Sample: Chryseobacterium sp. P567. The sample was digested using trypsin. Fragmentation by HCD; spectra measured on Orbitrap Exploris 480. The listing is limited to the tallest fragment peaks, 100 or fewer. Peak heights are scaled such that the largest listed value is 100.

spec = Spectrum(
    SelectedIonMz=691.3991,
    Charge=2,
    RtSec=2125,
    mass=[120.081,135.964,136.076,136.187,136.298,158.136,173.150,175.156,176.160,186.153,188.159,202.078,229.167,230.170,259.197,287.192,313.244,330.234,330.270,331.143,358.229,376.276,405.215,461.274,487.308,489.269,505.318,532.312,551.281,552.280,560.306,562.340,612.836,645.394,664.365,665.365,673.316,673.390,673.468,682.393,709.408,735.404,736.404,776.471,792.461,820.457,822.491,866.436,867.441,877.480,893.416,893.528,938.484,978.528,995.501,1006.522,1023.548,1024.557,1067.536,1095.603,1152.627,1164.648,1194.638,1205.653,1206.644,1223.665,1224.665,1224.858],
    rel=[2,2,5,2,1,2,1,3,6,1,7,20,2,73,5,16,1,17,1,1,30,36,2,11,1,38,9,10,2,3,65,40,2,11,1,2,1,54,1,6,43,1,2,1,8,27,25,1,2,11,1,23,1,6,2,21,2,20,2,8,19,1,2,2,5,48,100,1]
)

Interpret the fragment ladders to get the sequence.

Charge 2+ and m/z 691.3991 put the neutral mass of the precursor at 1380.784 Da.

y-ion ladder, read starting at the C-terminus, from H2O plus a proton (19.018):
y1 376.276: +357.258 = K(+229.16)
y2 505.318: +129.042 = E
y3 562.340: +57.022 = G
y4 709.408: +147.068 = F
y5 822.491: +113.083 = L/I
y6 893.528: +71.037 = A
y8 1095.603: +202.075 = possibly A + M, or D + S (order not shown)
Beyond the last y ion, up to the whole peptide (MH+): 286.19 = G with the terminal +229.16

Here is the b series, read from the N-terminus and starting from a proton (1.007):
b1 287.192: +286.185 = G with the terminal +229.16
b2 358.229: +71.037 = A
b3 489.269: +131.040 = M
b4 560.306: +71.037 = A
b5 673.390: +113.084 = L/I
b6 820.457: +147.067 = F
b7 877.480: +57.023 = G
b8 1006.522: +129.042 = E
Final b -> MH+ less water: 357.26 = K(+229.16)

Matched peptide: [TMT6plex]-GAMALFGEK[TMT6plex]. Calculated mass: 1380.784 Da. These steps cannot tell L from I.

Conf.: confident
Explained peaks: immonium F = 120.081; cleaved tag = 230.170; a1 = 259.197; b1 = 287.192; a2 = 330.234; b2 = 358.229; y1 = 376.276; a3 = 461.274; y2-H2O = 487.308; b3 = 489.269; y2 = 505.318; a4 = 532.312; b4 = 560.306; y3 = 562.340; a5 = 645.394; b5 = 673.390; precursor-H2O(2+) = 682.393; y4 = 709.408; a6 = 792.461; b6 = 820.457; y5 = 822.491; b7 = 877.480; y6 = 893.528; a8 = 978.528; b8 = 1006.522; y8 = 1095.603